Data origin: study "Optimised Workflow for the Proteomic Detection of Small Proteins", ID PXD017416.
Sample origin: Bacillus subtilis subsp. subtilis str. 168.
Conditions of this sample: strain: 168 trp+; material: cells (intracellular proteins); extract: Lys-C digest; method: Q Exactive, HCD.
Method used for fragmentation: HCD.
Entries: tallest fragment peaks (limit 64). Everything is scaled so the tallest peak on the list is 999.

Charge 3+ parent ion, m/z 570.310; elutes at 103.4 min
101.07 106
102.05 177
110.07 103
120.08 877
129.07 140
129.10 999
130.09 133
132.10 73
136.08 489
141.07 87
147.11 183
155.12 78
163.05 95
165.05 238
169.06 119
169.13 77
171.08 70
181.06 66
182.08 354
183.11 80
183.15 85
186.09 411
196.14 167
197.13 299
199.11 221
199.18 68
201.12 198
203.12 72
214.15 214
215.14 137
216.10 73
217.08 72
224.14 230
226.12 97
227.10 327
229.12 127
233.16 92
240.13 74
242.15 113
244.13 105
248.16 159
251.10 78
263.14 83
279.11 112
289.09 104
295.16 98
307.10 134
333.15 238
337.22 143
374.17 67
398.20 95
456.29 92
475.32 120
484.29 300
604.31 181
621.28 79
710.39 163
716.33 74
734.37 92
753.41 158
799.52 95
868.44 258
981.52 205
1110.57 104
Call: QLIFPEIDYDKVTK
Confidence: very high
Mods: none
Chemical formula: C80H125N17O24
Bonds covered: 9 of 13
Species: Bacillus subtilis
Neutral mass: 1707.908 Da
Specificity: one end was not made by the enzyme
Residues the ladder does not order: Q1-L2, I3-F4, Y9-D10, K11-V12
Peak assignments: {"147.11": "y1", "248.16": "y2", "475.32": "y4", "753.41": "y6", "868.44": "y7", "981.52": "y8", "1110.57": "y9", "604.31": "y10 2+", "242.15": "b2", "129.10": "y1-H2O", "130.09": "y1-NH3", "224.14": "b2-H2O", "337.22": "b3-H2O", "484.29": "b4-H2O", "710.39": "b6-H2O", "101.07": "a1", "214.15": "a2", "374.17": "internal FPE", "102.05": "immonium E", "120.08": "immonium F", "136.08": "immonium Y"}